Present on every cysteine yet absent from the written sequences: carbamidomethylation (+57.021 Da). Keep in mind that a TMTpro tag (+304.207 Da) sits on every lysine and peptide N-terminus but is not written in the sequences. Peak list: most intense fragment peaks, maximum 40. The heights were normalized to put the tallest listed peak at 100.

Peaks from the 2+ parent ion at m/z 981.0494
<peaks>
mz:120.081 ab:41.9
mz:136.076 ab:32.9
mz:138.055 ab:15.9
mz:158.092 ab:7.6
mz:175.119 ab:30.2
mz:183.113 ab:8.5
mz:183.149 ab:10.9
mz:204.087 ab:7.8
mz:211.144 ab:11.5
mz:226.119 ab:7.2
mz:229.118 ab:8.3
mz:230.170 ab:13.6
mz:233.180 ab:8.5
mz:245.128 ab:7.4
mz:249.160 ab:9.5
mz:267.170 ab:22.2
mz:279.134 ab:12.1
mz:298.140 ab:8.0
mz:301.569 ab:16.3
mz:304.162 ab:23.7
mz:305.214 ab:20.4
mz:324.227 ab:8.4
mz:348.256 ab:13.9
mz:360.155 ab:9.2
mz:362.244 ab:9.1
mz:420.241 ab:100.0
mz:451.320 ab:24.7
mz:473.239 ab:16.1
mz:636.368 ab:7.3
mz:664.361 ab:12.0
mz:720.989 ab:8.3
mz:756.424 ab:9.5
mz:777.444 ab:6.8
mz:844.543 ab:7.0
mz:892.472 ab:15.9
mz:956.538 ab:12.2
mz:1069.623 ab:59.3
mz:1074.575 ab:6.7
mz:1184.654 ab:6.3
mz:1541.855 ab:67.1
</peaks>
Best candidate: DPFIDISLPIIEER
How sure: almost certain, 99%
Close rivals: n/a
Modifications: only the fixed ones
Molecular formula: C84[13C]7H146N18[15N]2O27
Monoisotopic mass: 1960.0842 Da
Error: +0.0 ppm
Bonds covered: 8 of 13
Order not fixed by the main ion series: P2-F3, S7-L8, P9-E12
Peak annotations:
ion	m/z
y1+	175.119
y2+	304.162
y6+	756.424
y8+	956.538
y9+	1069.623
y10+	1184.654
y13+	1541.855
b1+	420.241
b3+	664.361
b4+	777.444
b5+	892.472
y1-NH3+	158.092
b7-H2O+	1074.575
a3+	636.368
internal LP-CO	183.149
internal LP	211.144
internal ID	229.118
internal PF	245.128
internal LPI	324.227
internal PFID	473.239
F immonium	120.081
intact tag	305.214

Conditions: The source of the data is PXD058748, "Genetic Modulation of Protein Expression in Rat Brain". Sampled organism(s): Rattus norvegicus. Conditions of this sample: material: whole brain. The digest was prepared with trypsin. MS2 spectra: HCD, acquired on Orbitrap Fusion.